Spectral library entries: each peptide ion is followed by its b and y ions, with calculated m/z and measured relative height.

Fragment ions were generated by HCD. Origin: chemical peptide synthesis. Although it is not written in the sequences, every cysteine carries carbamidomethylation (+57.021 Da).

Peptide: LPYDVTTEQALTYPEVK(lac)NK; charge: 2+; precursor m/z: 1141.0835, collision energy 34
<pre>
[147.113] 10 [y1+],
[211.144] 16 [b2+],
[261.156] 20 [y2+],
[374.207] 7 [b3+],
[461.272] 38 [y3+],
[489.234] 41 [b4+],
[560.340] 14 [y4+],
[588.303] 14 [b5+],
[689.350] 6 [b6+],
[786.436] 100 [y6+],
[919.441] 5 [b8+],
[949.499] 27 [y7+],
[1047.499] 7 [b9+],
[1050.547] 22 [y8+],
[1118.536] 10 [b10+],
[1163.631] 12 [y9+],
[1234.668] 13 [y10+],
[1362.726] 8 [y11+],
[1491.769] 8 [y12+],
[1592.784] 9 [b14+],
[1592.817] 9 [y13+],
[1693.864] 9 [y14+]
</pre>

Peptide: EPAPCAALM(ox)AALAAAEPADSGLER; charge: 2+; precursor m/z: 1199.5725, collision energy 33
<pre>
[175.119] 42 [y1+],
[561.299] 54 [y5+],
[844.416] 100 [y8+],
[973.458] 15 [y9+],
[1044.496] 38 [y10+],
[1115.533] 41 [y11+],
[1186.570] 54 [y12+],
[1299.654] 38 [y13+],
[1370.691] 32 [y14+],
[1441.728] 55 [y15+],
[1588.764] 21 [y16+]
</pre>

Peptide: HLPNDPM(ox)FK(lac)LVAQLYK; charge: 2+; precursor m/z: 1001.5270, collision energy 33
<pre>
[147.113] 13 [y1+],
[251.150] 100 [b2+],
[310.176] 22 [y2+],
[348.203] 2 [b3+],
[423.260] 8 [y3+],
[551.319] 4 [y4+],
[577.273] 18 [b5+],
[584.776] 13 [b9++],
[622.356] 20 [y5+],
[641.318] 9 [b10++],
[690.853] 4 [b11++],
[713.394] 11 [y11++],
[721.424] 9 [y6+],
[834.508] 11 [y7+],
[876.455] 17 [y14++],
[968.429] 3 [b8+],
[1034.625] 10 [y8+],
[1168.546] 8 [b9+],
[1181.693] 10 [y9+],
[1281.630] 8 [b10+],
[1380.698] 5 [b11+],
[1425.781] 16 [y11+],
[1451.735] 4 [b12+],
[1654.851] 4 [y13+],
[1751.904] 16 [y14+]
</pre>

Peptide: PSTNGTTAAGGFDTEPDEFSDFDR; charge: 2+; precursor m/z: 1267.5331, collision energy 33
<pre>
[175.119] 44 [y1+],
[185.092] 11 [b2+],
[400.183] 25 [b4+],
[437.214] 46 [y3+],
[552.241] 15 [y4+],
[639.273] 20 [y5+],
[786.342] 34 [y6+],
[915.384] 30 [y7+],
[1127.464] 100 [y9+],
[1177.512] 15 [b13+],
[1256.507] 18 [y10+],
[1357.554] 27 [y11+],
[1619.650] 15 [y13+],
[1619.682] 15 [b17+],
[1676.671] 15 [y14+],
[1733.693] 28 [y15+],
[1804.730] 20 [y16+],
[1875.767] 17 [y17+]
</pre>

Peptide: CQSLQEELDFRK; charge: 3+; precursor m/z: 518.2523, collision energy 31
<pre>
[147.113] 30 [y1+],
[152.111] 1 [y2++],
[225.645] 5 [y3++],
[283.158] 6 [y4++],
[289.096] 45 [b2+],
[303.214] 7 [y2+],
[339.700] 16 [y5++],
[376.129] 26 [b3+],
[404.222] 22 [y6++],
[450.282] 100 [y3+],
[468.743] 8 [y7++],
[489.213] 7 [b4+],
[532.772] 21 [y8++],
[565.309] 79 [y4+],
[589.314] 22 [y9++],
[617.271] 11 [b5+],
[632.830] 19 [y10++],
[678.393] 66 [y5+],
[746.314] 15 [b6+],
[807.436] 38 [y6+],
[875.356] 4 [b7+],
[936.479] 28 [y7+],
[1064.537] 11 [y8+]
</pre>

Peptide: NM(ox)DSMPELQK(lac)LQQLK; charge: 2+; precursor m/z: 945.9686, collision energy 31
<pre>
[147.113] 19 [y1+],
[260.197] 16 [y2+],
[262.086] 49 [b2+],
[377.113] 20 [b3+],
[388.255] 8 [y3+],
[464.145] 52 [b4+],
[516.314] 8 [y4+],
[535.832] 1 [y8++],
[595.185] 3 [b5+],
[629.398] 26 [y5+],
[648.880] 20 [y10++],
[688.315] 5 [b11++],
[692.238] 1 [b6+],
[714.400] 13 [y11++],
[816.374] 1 [b13++],
[821.280] 1 [b7+],
[829.514] 16 [y6+],
[934.365] 1 [b8+],
[957.573] 10 [y7+],
[1070.657] 16 [y8+],
[1296.752] 100 [y10+],
[1427.793] 7 [y11+],
[1514.825] 9 [y12+],
[1629.852] 8 [y13+]
</pre>

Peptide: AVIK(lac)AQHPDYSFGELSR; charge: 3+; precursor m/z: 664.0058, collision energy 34
<pre>
[171.113] 40 [b2+],
[175.119] 72 [y1+],
[354.687] 17 [y6++],
[561.299] 16 [y5+],
[654.304] 16 [y11++],
[708.367] 12 [y6+],
[753.852] 12 [y13++],
[795.400] 19 [y7+],
[853.910] 37 [y14++],
[908.449] 30 [b16++],
[910.452] 26 [y15++],
[958.463] 26 [y8+],
[1073.490] 9 [y9+],
[1170.543] 100 [y10+],
[1307.601] 9 [y11+],
[1506.697] 8 [y13+]
</pre>

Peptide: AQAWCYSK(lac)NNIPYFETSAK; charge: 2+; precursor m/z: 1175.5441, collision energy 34
<pre>
[136.074] 7 [immonium Y],
[147.113] 7 [y1+],
[200.103] 26 [b2+],
[218.150] 6 [y2+],
[271.140] 28 [b3+],
[305.182] 8 [y3+],
[406.230] 14 [y4+],
[457.219] 5 [b4+],
[528.274] 15 [y9++],
[535.272] 15 [y5+],
[682.341] 14 [y6+],
[845.404] 5 [y7+],
[942.457] 100 [y8+],
[1055.541] 9 [y9+],
[1169.584] 5 [y10+],
[1283.627] 6 [y11+],
[1570.775] 4 [y13+]
</pre>

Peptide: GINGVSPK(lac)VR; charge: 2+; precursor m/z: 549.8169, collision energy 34
<pre>
[171.113] 12 [b2+],
[175.119] 35 [y1+],
[274.187] 2 [y2+],
[285.156] 4 [b3+],
[329.698] 3 [y5++],
[342.177] 7 [b4+],
[474.303] 2 [y3+],
[571.356] 41 [y4+],
[658.388] 100 [y5+],
[757.457] 16 [y6+],
[814.478] 37 [y7+],
[928.521] 36 [y8+]
</pre>

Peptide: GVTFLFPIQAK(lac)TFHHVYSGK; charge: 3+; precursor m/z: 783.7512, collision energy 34
<pre>
[147.113] 25 [y1+],
[157.097] 43 [b2+],
[204.134] 17 [y2+],
[258.145] 58 [b3+],
[291.166] 46 [y3+],
[405.213] 17 [b4+],
[454.230] 71 [y4+],
[553.298] 18 [y5+],
[690.357] 39 [y6+],
[737.875] 16 [y12++],
[794.418] 14 [y13++],
[827.416] 27 [y7+],
[842.944] 100 [y14++],
[916.478] 47 [y15++],
[974.484] 17 [y8+],
[1075.532] 41 [y9+],
[1275.648] 30 [y10+],
[1346.685] 39 [y11+],
[1474.744] 28 [y12+],
[1587.828] 9 [y13+],
[1684.881] 16 [y14+]
</pre>